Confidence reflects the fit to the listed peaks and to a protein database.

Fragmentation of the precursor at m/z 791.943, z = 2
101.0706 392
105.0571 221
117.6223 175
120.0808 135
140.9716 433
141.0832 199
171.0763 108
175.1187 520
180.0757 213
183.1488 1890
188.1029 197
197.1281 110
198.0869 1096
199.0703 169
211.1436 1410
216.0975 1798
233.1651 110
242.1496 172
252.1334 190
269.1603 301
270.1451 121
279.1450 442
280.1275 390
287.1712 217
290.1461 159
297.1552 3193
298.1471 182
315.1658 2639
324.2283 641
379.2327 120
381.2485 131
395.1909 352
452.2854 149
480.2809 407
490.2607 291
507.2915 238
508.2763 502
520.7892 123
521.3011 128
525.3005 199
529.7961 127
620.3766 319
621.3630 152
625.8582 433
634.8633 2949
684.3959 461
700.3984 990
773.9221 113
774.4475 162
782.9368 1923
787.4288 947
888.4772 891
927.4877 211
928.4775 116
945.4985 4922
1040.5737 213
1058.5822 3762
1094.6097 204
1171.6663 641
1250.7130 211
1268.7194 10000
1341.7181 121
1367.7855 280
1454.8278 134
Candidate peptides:
- QSVPILGTSPISIDR (confidence 50%)
- QSVPILGTSPLSIDR (confidence 50%)
Leucine and isoleucine cannot be told apart here.
Observed mass: 1581.871 Da
Identified fragments (first sequence):
mz,ion
1268.7194,y12
945.4985,y9
1058.5822,y10
297.1552,b3-18
634.8633,y12(2+)
315.1658,b3
782.9368,precursor-18(2+)
183.1488,PI-28 internal
216.0975,b2
211.1436,PI internal
198.0869,b2-18
700.3984,y6
787.4288,y7
888.4772,y8
324.2283,PIL internal
1171.6663,y11
175.1187,y1
508.2763,b5-17
684.3959,y13(2+)
625.8582,y12-18(2+)
101.0706,a1
395.1909,b4-17
620.3766,b6-18
490.2607,y4
1367.7855,y13
507.2915,b5-18
287.1712,a3
1040.5737,y10-18
927.4877,y9-18
1250.7130,y12-18
525.3005,b5
188.1029,a2
199.0703,b2-17
290.1461,y2
621.3630,b6-17
1454.8278,y14
381.2485,PILG internal
529.7961,y10(2+)
520.7892,y10-18(2+)
928.4775,y9-17
197.1281,VP internal

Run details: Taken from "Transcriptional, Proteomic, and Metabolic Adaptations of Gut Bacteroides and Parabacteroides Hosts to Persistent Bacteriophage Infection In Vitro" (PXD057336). The proteins were cleaved with trypsin. Instrument: Orbitrap Exploris 480; fragmentation: HCD.